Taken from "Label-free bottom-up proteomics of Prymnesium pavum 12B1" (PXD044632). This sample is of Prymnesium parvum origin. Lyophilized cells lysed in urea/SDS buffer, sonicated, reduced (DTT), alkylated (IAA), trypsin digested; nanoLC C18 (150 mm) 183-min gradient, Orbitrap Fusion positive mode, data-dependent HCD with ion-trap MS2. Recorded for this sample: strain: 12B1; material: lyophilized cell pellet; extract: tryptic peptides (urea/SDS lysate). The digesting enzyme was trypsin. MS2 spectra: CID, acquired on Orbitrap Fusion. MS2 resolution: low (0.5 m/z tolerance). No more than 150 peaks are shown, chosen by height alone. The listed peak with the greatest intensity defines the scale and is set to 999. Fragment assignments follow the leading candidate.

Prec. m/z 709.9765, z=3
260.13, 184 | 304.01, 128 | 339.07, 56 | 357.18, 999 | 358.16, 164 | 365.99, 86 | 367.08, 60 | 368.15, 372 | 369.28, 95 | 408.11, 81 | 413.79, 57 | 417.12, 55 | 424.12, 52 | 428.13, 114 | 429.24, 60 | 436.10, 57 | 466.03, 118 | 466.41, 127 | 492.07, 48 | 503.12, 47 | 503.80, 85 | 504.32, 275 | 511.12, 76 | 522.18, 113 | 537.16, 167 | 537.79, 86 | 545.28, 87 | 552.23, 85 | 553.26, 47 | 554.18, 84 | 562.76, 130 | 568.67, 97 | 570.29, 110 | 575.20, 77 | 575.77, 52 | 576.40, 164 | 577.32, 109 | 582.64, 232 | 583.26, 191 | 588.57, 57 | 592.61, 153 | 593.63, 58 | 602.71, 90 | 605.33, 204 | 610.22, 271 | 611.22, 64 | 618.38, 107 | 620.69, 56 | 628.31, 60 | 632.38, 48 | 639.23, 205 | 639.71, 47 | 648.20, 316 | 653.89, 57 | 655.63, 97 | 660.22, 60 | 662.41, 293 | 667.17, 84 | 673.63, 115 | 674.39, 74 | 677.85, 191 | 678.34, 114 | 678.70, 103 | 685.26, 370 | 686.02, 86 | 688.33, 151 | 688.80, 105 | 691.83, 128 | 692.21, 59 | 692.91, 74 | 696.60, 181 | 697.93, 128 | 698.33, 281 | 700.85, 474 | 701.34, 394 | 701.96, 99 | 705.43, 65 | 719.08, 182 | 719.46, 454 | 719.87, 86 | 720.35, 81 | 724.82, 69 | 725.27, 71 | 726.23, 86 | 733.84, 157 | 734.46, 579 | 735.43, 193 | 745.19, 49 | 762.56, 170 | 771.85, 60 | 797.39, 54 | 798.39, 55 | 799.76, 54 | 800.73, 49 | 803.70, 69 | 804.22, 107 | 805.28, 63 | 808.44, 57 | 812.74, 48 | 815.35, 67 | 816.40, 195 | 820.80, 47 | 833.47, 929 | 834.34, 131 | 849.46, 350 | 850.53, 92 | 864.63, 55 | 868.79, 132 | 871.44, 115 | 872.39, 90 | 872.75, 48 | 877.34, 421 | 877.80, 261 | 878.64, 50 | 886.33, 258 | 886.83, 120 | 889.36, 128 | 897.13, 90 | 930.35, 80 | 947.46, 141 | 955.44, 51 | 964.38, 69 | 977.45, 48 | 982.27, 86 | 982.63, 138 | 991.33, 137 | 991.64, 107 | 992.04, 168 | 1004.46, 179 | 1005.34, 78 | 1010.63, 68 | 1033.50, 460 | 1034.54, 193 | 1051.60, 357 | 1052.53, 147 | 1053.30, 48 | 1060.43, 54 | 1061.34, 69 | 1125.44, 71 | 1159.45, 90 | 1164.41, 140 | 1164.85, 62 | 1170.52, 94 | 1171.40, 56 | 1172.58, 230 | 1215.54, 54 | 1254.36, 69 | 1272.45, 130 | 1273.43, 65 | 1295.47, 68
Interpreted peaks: y3 +PLK at 357.18, y4 +F at 504.32, y5 +T at 605.33, y6 +G at 662.41, y7 +G at 719.46, y8 +N at 833.47, y10^2 +C(cam)M at 562.76, b6 at 726.23, b7 +Y at 889.36, b8 +D at 1004.46, b9 +C(cam) at 1164.41, b9^2 at 582.64, b10 +M at 1295.47, b10^2 at 648.20, b11^2 +N at 705.43, b12^2 +G at 733.84, b13^2 +G at 762.56, b15^2 +TF at 886.33, b17^2 +PL at 991.33, y8-NH3 at 816.40, b15-H2O^2 at 877.34, a6 at 698.33, b2 or y2 at 260.13, b5 or b10-H2O^2 at 639.23, y3 M+1 at 358.16, y8 M+1 at 834.34, b8 M+1 at 1005.34
Leading candidate: C(cam)VHELSYDC(cam)MNGGTFPLK 99%
Elemental formula: C91H138N24O29S3
Backbone bonds with an ion: 11 of 17
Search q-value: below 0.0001
Protein's organism: Prymnesium parvum
Neutral mass: 2126.908 Da
Stretches of unproven order: C1-S6, P16-L17